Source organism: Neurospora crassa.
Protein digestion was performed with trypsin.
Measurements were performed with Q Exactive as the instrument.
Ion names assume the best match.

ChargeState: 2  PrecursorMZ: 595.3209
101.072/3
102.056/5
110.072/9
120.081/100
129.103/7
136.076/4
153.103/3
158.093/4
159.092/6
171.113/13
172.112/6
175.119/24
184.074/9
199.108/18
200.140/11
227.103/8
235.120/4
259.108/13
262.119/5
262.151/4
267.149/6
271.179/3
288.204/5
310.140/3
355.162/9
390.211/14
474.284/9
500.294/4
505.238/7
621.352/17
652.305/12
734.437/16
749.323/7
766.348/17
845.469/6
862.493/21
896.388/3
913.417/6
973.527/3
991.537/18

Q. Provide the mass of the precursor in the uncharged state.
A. 1188.627 Da; that is (m/z − 1.00728) times 2.

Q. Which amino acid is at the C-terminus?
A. R (arginine).

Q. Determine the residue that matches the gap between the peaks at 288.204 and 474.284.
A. A gap of 186.080 fits tryptophan (W), residue mass 186.079.

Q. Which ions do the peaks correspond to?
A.
101.072 → imm Q
102.056 → imm E
120.081 → imm F
158.093 → y(1)-NH3
159.092 → imm W
171.113 → a(2)
175.119 → y(1)
199.108 → b(2)
227.103 → internal PE
271.179 → y(2)-NH3
288.204 → y(2)
310.140 → b(3)-H2O
355.162 → internal PEQ
474.284 → y(3)
621.352 → y(4)
734.437 → y(5)
845.469 → y(6)-NH3
862.493 → y(6)
973.527 → y(7)-H2O
991.537 → y(7)

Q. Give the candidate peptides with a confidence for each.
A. TPEQLFWLR
Certainty: secure

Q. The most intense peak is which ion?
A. The peak at m/z 120.081 belongs to imm F, i.e. the immonium ion of phenylalanine.

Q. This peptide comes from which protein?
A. Plasma membrane channel protein (NCU08273, Q7S8J4), residues 704 to 712.

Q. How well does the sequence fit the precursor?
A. The theoretical m/z is 595.3218, which gives an error of -1.6 ppm.

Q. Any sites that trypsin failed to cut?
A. Count: 0.